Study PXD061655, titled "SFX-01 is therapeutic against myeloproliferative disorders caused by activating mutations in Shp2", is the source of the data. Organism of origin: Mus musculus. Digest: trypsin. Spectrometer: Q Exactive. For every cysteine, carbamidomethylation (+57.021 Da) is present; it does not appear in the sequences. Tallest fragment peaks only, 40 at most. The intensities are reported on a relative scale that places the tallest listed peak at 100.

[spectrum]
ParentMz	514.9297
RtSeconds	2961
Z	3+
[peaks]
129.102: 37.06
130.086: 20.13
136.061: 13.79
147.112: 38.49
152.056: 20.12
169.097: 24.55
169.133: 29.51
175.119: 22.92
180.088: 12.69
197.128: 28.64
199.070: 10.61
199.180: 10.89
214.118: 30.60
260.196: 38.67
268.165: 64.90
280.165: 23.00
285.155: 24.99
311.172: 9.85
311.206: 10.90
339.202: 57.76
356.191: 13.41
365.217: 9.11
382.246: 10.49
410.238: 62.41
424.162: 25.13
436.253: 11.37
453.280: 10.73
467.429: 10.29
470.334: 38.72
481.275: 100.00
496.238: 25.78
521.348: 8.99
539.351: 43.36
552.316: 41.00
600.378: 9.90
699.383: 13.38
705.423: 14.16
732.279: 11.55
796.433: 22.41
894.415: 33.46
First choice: APVAAAAPPCS[Phospho]PLLK, 98%
Calculated mass: 1541.7677 Da | Precursor error: -0.3 ppm | Bond coverage: 10 of 14 | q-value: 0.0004 | From protein: CCAAT/enhancer-binding protein epsilon (Cebpe, Q6PZD9) | Protein positions: 171-185
Fragment ions: {"129.102": "y1-H2O", "130.086": "y1-NH3", "147.112": "y1", "169.097": "b2", "169.133": "PV-CO internal", "197.128": "PV internal", "214.118": "AAA internal", "260.196": "y2", "268.165": "b3", "285.155": "AAAA internal", "311.172": "AAAP internal", "311.206": "a4", "339.202": "b4", "382.246": "a5", "410.238": "b5", "453.280": "a6", "470.334": "y4", "481.275": "b6", "496.238": "y8²⁺", "539.351": "y5-H3PO4", "552.316": "b7", "699.383": "y6-H3PO4", "732.279": "PPCS[Phospho]PL internal", "796.433": "y7-H3PO4", "894.415": "y7"}